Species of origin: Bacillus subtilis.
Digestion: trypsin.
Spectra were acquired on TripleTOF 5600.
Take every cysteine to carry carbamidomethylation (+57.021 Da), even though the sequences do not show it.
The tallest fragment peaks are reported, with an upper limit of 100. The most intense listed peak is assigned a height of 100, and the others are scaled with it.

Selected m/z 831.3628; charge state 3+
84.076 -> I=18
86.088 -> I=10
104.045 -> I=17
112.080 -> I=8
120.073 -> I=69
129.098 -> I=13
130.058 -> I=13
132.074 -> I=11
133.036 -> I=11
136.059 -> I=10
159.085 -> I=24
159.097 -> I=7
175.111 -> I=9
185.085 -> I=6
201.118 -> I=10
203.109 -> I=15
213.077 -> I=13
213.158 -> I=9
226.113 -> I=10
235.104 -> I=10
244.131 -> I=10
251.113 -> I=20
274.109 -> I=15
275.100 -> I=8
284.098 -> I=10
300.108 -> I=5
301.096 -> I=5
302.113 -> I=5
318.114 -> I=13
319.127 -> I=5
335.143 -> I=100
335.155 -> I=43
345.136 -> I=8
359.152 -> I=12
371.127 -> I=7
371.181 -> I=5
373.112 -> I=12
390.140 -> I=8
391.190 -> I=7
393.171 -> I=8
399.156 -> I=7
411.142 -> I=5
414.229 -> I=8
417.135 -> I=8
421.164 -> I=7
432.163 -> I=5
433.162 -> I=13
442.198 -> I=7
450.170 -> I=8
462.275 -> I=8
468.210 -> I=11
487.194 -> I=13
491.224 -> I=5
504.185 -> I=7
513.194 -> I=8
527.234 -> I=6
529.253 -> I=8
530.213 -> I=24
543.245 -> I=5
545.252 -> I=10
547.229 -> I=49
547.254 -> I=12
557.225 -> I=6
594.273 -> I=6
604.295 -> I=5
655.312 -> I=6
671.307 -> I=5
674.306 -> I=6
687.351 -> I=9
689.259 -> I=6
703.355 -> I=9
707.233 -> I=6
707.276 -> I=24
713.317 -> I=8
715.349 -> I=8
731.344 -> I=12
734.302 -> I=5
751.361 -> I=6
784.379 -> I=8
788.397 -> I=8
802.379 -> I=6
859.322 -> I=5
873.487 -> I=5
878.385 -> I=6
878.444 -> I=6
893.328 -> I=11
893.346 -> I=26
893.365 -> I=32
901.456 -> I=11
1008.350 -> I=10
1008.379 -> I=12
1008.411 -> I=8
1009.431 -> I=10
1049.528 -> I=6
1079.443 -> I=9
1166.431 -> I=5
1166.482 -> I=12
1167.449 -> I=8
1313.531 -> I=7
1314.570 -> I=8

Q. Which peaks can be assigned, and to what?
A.
ion	m/z
y2	335.16
b7-NH3²⁺	393.17
b4	414.23
y3-H2O	432.16
y3	450.17
b5	529.25
y4	547.23
b11-NH3²⁺	655.31
a6	687.35
y5-H2O	689.26
b6	715.35
b7	802.38
y6	893.35
b8	901.46
y7	1008.38
b18²⁺	1079.44
y9	1166.43

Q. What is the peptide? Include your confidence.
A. AVKDDWSVFMFSADWCPDCR (99%)

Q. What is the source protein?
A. Thioredoxin-like protein YtpP (ytpP, O34357), residues 13 to 32.